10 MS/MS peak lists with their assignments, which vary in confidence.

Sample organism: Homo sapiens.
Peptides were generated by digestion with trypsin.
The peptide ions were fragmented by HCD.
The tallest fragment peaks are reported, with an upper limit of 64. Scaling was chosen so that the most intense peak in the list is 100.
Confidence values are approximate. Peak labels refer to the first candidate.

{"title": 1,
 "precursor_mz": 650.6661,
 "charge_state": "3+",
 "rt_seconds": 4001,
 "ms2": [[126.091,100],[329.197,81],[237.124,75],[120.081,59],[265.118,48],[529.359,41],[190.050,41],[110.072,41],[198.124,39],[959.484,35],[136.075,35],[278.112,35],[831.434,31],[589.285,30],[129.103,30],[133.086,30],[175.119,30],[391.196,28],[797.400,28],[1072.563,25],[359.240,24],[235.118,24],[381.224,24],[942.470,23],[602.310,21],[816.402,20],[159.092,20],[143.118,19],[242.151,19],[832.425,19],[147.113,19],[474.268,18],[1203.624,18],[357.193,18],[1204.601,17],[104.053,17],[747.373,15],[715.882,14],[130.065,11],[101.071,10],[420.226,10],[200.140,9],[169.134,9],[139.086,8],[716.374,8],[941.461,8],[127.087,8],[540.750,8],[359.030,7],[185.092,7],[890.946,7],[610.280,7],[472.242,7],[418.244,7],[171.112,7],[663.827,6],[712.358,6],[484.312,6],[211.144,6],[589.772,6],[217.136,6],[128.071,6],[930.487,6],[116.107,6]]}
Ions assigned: 175.119 y1 +R | 359.240 y3 +LA | 474.268 y4 +D | 589.285 y5 +D | 831.434 y7 +NK | 959.484 y8 +Q | 1072.563 y9 +I | 1203.624 y10 +M | 602.310 y10++ | 715.882 y12++ +NL | 797.400 y13++ +Y | 171.112 b1 +[Acetyl]-K | 357.193 b2 +W | 747.373 b5 +YNL | 941.461 y8-H2O | 942.470 y8-NH3 | 143.118 a1 | 329.197 a2 | 391.196 internal YNL | 472.242 internal KDDL | 101.071 imm Q | 104.053 imm M | 136.075 imm Y | 159.092 imm W
Match: [Acetyl]-KWYNLMIQNKDDLAR
Assignment confidence: probable, 95%
Could also be: K[Acetyl]WYNLMIQNKDDLAR - unlikely, 5%
Elemental formula: C87H136N24O25S | Bonds covered: 11 of 14 | Measured neutral mass: 1948.976 Da

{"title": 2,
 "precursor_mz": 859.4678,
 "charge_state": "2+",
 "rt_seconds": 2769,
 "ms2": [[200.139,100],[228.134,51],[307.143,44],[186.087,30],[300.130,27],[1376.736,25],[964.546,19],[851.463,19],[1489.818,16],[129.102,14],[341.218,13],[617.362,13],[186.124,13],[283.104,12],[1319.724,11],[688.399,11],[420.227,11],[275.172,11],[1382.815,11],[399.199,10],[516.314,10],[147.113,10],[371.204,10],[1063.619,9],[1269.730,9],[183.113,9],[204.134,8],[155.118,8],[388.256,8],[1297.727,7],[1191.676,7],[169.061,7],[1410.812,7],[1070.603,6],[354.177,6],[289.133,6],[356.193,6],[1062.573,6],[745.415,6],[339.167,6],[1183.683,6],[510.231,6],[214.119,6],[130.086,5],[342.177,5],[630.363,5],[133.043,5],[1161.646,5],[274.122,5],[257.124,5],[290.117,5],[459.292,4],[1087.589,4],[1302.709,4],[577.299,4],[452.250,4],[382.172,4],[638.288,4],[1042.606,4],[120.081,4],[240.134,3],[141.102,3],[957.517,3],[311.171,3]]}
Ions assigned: 147.113 y1 +K | 307.143 y2 +C[Carbamidomethyl] | 420.227 y3 +I | 630.363 y5 +PI | 1062.573 y8 +FRE | 1161.646 y9 +V | 1319.724 y11 +GT | 1376.736 y12 +G | 1489.818 y13 +L | 745.415 y13++ | 228.134 b2 +NI | 341.218 b3 +L | 1087.589 b10 | 1297.727 b12 +PI | 1410.812 b13 +I | 129.102 y1-H2O | 130.086 y1-NH3 | 289.133 y2-H2O | 290.117 y2-NH3 | 200.139 a2 | 1269.730 a12 | 1382.815 a13 | 274.122 internal IC[Carbamidomethyl] | 120.081 imm F | 133.043 imm C(cam)
Match: NILGGTVFREPIIC[Carbamidomethyl]K as its M+1 isotope
Assignment confidence: probable, 90%
Elemental formula: C77H129N21O21S | Bonds covered: 9 of 14 | Measured neutral mass: 1716.921 Da (M+1 peak)

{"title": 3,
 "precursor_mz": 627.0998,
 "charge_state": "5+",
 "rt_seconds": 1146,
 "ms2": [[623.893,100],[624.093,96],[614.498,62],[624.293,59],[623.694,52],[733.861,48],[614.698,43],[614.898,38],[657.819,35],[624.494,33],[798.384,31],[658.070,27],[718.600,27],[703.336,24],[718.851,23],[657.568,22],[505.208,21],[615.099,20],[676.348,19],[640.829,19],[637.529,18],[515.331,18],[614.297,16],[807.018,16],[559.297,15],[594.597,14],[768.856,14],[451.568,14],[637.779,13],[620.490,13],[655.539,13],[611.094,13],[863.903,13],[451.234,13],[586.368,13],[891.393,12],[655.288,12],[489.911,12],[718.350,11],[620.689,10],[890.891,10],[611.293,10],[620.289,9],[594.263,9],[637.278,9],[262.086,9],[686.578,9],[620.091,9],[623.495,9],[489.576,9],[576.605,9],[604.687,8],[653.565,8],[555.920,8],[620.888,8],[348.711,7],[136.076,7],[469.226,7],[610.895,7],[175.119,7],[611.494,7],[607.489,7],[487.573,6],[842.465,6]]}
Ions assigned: 175.119 y1 +R | 515.331 y4 +NLL | 586.368 y5 +A | 559.297 y9++ | 640.829 y10++ +Y | 676.348 y11++ +A | 451.234 y11+++ | 733.861 y12++ +D | 489.576 y12+++ | 798.384 y13++ +E | 863.903 y14++ +M | 262.086 b2 +NM[Oxidation] | 505.208 b4 +KD | 703.336 b12++ | 469.226 b12+++ | 768.856 b13++ +M | 555.920 b14+++ +E | 890.891 b15++ +D | 594.263 b15+++ | 614.297 prec-CH4SO^5 | 623.495 prec-H2O^5 | 623.694 prec-NH3^5 | 136.076 imm Y | 451.568 y11+++ isotope | 489.911 y12+++ isotope | 594.597 b15+++ isotope | 623.893 prec-NH3^5 isotope | 624.093 prec-NH3^5 2nd isotope | 624.293 prec-NH3^5 3rd isotope | 891.393 b15++ isotope
Match: NM[Oxidation]KDAKDKLESEMEDAYHEHQANLLR
Assignment confidence: probable, 90%
Elemental formula: C130H207N39O47S2 | Bonds covered: 11 of 25 | Measured neutral mass: 3130.463 Da

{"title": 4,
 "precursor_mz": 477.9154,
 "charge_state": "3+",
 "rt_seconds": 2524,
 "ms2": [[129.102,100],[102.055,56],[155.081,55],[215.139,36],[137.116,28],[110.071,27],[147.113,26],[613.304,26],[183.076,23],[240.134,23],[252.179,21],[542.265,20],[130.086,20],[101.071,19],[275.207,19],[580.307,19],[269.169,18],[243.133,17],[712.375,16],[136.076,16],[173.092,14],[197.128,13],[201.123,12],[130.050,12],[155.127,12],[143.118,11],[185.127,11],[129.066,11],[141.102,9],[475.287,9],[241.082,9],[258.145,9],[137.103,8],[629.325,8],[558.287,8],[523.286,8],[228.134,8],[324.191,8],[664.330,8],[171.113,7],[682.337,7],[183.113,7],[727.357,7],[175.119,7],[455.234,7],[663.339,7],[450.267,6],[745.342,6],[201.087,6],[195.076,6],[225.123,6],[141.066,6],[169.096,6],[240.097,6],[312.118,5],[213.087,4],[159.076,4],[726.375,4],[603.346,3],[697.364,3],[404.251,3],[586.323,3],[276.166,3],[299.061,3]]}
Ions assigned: 147.113 y1 +K | 275.207 y2 +K | 404.251 y3 +E | 475.287 y4 +A | 603.346 y5 +Q | 201.087 b2 +EA | 129.102 y1-H2O | 130.086 y1-NH3 | 586.323 y5-NH3 | 183.076 b2-H2O | 312.118 b3-H2O | 682.337 b6-H2O | 102.055 a1 | 173.092 a2 | 101.071 imm Q
Match: EAQ[Deamidated]EKLEQAEKK
Assignment confidence: confident, 98%
Elemental formula: C60H102N16O24 | Bonds covered: 6 of 11 | Measured neutral mass: 1430.724 Da

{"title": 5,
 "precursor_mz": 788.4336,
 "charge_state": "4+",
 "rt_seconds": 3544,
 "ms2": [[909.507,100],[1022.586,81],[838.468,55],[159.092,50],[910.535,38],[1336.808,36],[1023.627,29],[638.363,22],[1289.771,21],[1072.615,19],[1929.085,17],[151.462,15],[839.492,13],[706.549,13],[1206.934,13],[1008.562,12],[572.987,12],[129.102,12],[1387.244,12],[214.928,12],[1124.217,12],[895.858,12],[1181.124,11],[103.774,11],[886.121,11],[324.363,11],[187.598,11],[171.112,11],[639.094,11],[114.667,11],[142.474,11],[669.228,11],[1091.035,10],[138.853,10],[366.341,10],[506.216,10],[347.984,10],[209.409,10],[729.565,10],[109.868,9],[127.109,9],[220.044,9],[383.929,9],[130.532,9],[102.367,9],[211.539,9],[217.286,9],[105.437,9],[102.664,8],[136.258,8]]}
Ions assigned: 638.363 y5 | 838.468 y7 +SL | 909.507 y8 +A | 1022.586 y9 +L | 129.102 y1-H2O | 159.092 imm W
Match: IRISAPQERLYSTWIGGSILASLDTFKK
Assignment confidence: possible, 60%
Could also be: none of these - possible, 40%
Measured neutral mass: 3149.705 Da

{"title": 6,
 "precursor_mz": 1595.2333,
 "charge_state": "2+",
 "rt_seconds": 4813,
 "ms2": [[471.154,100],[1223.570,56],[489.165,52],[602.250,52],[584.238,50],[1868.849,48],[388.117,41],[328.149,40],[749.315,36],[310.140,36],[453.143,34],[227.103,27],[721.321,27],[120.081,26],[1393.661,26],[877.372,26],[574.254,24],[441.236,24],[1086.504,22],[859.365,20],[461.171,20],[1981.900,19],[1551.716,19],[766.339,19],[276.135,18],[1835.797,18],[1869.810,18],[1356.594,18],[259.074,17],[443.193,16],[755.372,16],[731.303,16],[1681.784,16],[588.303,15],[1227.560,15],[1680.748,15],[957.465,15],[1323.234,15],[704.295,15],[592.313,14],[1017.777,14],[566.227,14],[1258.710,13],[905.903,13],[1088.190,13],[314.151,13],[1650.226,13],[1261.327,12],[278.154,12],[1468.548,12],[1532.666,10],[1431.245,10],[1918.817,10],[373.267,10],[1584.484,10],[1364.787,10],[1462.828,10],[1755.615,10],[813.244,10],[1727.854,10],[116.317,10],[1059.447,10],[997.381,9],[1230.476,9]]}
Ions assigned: 278.154 y2 +MK | 592.313 y5 +NSI | 755.372 y6 +Y | 957.465 y8 +TT | 1086.504 y9 +E | 1223.570 y10 +H | 1393.661 y12 +GI | 1551.716 y14 +SA | 1680.748 y15 +E | 1868.849 y17 +GM | 1981.900 y18 +I | 877.372 b7 | 1356.594 b24++ | 859.365 b7-H2O | 1835.797 b17-H2O | 310.140 internal PET-H2O | 328.149 internal PET | 441.236 internal PETL | 588.303 internal PETLF | 120.081 imm F
Match: C[Carbamidomethyl]PETLFQ[Deamidated]PSFIGMESAGIHETTYNSIMK
Assignment confidence: probable, 90%
Elemental formula: C140H213N33O46S3 | Bonds covered: 13 of 27 | Measured neutral mass: 3188.452 Da

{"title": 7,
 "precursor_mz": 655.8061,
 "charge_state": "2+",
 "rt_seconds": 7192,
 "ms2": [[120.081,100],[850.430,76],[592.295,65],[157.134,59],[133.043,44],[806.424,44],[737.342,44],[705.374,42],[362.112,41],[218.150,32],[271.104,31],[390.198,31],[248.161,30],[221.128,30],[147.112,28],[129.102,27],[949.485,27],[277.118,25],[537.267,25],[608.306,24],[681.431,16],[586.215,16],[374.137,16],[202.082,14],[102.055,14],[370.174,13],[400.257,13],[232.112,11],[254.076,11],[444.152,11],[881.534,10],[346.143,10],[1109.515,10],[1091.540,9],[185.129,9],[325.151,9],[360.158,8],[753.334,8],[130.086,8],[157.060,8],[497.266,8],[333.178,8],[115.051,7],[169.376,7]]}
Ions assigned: 147.112 y1 +K | 218.150 y2 +A | 333.178 y3 +N[Deamidated] | 390.198 y4 +G | 537.267 y5 +F | 608.306 y6 +A | 737.342 y7 +E | 850.430 y8 +L | 949.485 y9 +V | 1109.515 y10 +C[Carbamidomethyl] | 202.082 b2 +SN | 362.112 b3 +C[Carbamidomethyl] | 129.102 y1-H2O | 130.086 y1-NH3 | 444.152 b4-NH3 | 102.055 imm E | 120.081 imm F | 133.043 imm C(cam)
Match: SNC[Carbamidomethyl]VLEAFGN[Deamidated]AK
Assignment confidence: confident, 99%
Elemental formula: C55H87N15O20S | Bonds covered: 10 of 11 | Measured neutral mass: 1309.598 Da

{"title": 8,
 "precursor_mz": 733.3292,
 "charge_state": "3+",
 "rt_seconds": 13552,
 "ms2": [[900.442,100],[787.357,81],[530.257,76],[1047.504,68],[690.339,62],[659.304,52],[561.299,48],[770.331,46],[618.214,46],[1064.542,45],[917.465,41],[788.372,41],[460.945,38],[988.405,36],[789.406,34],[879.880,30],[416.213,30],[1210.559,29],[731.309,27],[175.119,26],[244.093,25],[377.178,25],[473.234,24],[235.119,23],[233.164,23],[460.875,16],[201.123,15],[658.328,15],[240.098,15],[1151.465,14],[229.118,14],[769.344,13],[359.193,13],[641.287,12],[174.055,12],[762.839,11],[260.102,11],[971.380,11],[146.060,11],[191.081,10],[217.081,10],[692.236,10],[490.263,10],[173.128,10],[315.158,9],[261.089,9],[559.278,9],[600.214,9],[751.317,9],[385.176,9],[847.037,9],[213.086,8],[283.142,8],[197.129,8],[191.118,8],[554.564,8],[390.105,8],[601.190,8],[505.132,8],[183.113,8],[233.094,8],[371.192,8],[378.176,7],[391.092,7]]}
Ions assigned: 359.193 y3 +PDK | 416.213 y4 +G | 473.234 y5 +G | 530.257 y6 +G | 659.304 y7 +Q[Deamidated] | 787.357 y8 +Q | 900.442 y9 +I | 1047.504 y10 +F | 229.118 b2 +ID | 618.214 b5 +C[Carbamidomethyl]DN | 731.309 b6 +L | 988.405 b8 +EQ | 1151.465 b9 +Y | 641.287 y7-H2O | 769.344 y8-H2O | 770.331 y8-NH3 | 385.176 y8-H2O++ | 600.214 b5-H2O | 601.190 b5-NH3 | 971.380 b8-NH3 | 201.123 a2 | 213.086 internal PD | 244.093 internal Q[Deamidated]GG | 371.192 internal LEQ | 390.105 internal C[Carbamidomethyl]DN | 391.092 internal DC[Carbamidomethyl]D | 505.132 internal DC[Carbamidomethyl]DN
Match: IDC[Carbamidomethyl]DNLEQYFIQQ[Deamidated]GGGPDK
Assignment confidence: probable, 90%
Could also be: IDC[Carbamidomethyl]DNLEQYFIQ[Deamidated]QGGGPDK - unlikely, 10%
Elemental formula: C94H140N24O35S | Bonds covered: 12 of 18 | Measured neutral mass: 2196.966 Da

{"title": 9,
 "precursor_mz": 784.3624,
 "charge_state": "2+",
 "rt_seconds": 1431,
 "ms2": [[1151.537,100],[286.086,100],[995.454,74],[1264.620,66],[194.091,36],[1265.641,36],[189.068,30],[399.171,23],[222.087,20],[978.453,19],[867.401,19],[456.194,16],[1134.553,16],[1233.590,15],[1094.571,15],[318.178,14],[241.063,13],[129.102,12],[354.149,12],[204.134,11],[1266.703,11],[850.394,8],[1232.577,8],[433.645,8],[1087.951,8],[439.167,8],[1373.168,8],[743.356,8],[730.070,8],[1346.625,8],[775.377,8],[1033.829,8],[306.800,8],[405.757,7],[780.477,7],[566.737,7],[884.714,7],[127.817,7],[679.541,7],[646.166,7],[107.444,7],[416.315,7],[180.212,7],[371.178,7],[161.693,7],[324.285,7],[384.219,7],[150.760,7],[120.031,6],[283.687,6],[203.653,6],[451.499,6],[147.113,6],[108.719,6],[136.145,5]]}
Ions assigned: 147.113 y1 +K | 204.134 y2 +G | 318.178 y3 +N | 867.401 y7 | 995.454 y9 +GA | 1151.537 y11 +GV | 1264.620 y12 +L | 129.102 y1-H2O | 286.086 b2-H2O | 399.171 b3-H2O | 456.194 b4-H2O
Match: [Acetyl]-M[Oxidation]NLGVGAYRDDNGK
Assignment confidence: confident, 99%
Elemental formula: C64H102N20O24S | Bonds covered: 7 of 13 | Measured neutral mass: 1566.710 Da

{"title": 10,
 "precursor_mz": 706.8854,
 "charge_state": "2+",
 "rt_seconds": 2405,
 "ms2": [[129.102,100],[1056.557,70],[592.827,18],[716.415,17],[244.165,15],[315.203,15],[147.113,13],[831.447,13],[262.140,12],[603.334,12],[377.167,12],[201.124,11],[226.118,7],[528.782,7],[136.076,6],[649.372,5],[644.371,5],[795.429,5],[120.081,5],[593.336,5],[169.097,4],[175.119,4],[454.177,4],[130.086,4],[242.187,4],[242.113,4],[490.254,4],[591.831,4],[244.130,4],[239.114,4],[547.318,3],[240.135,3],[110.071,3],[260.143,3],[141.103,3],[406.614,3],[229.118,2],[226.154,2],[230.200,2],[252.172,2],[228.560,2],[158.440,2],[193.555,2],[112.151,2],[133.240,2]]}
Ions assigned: 147.113 y1 +K | 262.140 y2 +D | 377.167 y3 +D | 490.254 y4 +I | 603.334 y5 +L | 716.415 y6 +L | 831.447 y7 +N[Deamidated] | 1056.557 y9 +PQ | 528.782 y9++ | 592.827 y10++ +K | 649.372 y11++ +L | 229.118 b2 +DL | 129.102 y1-H2O | 130.086 y1-NH3 | 244.130 y2-H2O | 201.124 a2 | 226.118 internal PQ | 226.154 internal KP | 242.187 internal LK
Match: DLKPQN[Deamidated]LLIDDK
Assignment confidence: confident, 98%
Elemental formula: C62H105N15O22 | Bonds covered: 10 of 11 | Measured neutral mass: 1411.756 Da